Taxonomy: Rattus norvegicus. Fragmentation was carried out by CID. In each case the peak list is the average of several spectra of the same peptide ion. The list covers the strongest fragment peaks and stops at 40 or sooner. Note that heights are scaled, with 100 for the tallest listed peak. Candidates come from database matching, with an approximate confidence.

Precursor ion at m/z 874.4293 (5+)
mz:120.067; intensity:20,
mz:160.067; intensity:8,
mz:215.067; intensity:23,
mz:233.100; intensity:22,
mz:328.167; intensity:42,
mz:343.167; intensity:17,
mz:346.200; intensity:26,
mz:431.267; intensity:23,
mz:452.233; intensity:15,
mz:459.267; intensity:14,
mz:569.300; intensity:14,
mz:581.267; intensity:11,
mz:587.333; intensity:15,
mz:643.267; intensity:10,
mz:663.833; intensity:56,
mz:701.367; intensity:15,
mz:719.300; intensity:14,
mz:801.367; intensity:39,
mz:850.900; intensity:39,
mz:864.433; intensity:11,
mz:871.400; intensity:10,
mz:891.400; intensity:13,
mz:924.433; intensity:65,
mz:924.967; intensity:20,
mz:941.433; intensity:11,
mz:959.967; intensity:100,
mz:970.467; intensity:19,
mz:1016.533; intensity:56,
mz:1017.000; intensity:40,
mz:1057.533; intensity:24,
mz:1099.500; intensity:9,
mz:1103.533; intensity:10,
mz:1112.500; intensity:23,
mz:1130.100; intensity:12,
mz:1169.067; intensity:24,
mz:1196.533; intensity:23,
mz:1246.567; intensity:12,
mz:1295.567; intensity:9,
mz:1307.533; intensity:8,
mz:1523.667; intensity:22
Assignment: MTILQNYFEQNRDEVLDNLLAFVC[Carbamidomethyl]DIRPEIHENYR
Reliability: firm, 99%
Modifications: carbamidomethylation on C24; Calculated mass: 4367.1103 Da; Order taken from the database: M1-T2, F8-V15, L16-D17, C24-D25, I26-R27, P28-H31, N33-R35
Peak annotations: 233.10 [b2]; 328.17 [b3-H2O]; 343.17 [internal-LDN]; 431.27 [a4]; 452.23 [y3]; 459.27 [b4]; 569.30 [b5-H2O]; 581.27 [y4]; 587.33 [b5]; 663.83 [y10++]; 701.37 [b6]; 801.37 [y12++]; 850.90 [y13++]; 864.43 [b7]; 924.43 [y14++]; 941.43 [b15++]; 959.97 [y15++]; 1016.53 [y16++]; 1057.53 [y8]; 1103.53 [b18-H2O++]; 1112.50 [b18++]; 1130.10 [y18++]; 1169.07 [b19++]; 1196.53 [y9-NH3]